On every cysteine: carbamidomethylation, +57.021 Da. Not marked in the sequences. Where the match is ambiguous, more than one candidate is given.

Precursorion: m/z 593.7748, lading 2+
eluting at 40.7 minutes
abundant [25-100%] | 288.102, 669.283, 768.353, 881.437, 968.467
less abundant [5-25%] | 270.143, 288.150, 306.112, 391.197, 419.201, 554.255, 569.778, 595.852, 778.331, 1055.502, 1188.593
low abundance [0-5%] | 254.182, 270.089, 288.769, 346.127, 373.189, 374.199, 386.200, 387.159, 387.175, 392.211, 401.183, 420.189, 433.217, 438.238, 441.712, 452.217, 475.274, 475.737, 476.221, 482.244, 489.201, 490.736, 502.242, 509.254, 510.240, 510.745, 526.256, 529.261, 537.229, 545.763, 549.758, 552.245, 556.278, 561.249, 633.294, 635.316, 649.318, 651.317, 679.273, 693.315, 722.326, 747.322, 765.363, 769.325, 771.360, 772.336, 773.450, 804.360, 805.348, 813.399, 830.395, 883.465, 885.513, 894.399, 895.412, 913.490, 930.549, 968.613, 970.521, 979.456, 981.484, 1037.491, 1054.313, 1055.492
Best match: MSSIVDYTDR (prob. 99%)
PTMs: none | Molecular formula: C49H79N13O19S | Theoretical neutral mass: 1185.5336 Da | Precursor mass error: +1.2 ppm | Share of listed intensity explained: 61% | Backbone bonds with an ion: 7 of 9 | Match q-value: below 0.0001 | Species: Flavobacterium johnsoniae | Order not shown by the fragments: T8-R10
Labelled peaks:
m/z 391.197: y3 +TDR
m/z 554.255: y4 +Y
m/z 669.283: y5 +D
m/z 768.353: y6 +V
m/z 881.437: y7 +I
m/z 968.467: y8 +S
m/z 1055.502: y9 +S
m/z 306.112: b3 +MSS
m/z 419.201: b4 +I
m/z 633.294: b6 +VD
m/z 373.189: y3-H2O
m/z 537.229: y4-NH3
m/z 475.737: y8-H2O^2+
m/z 476.221: y8-NH3^2+
m/z 1037.491: y9-H2O
m/z 288.102: b3-H2O
m/z 401.183: b4-H2O
m/z 778.331: b7-H2O

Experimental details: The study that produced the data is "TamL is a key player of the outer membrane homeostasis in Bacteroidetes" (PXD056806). Species sampled: Flavobacterium johnsoniae. Sample details: medium: CYE medium. Enzymatic digestion was performed using trypsin. Run on timsTOF Pro.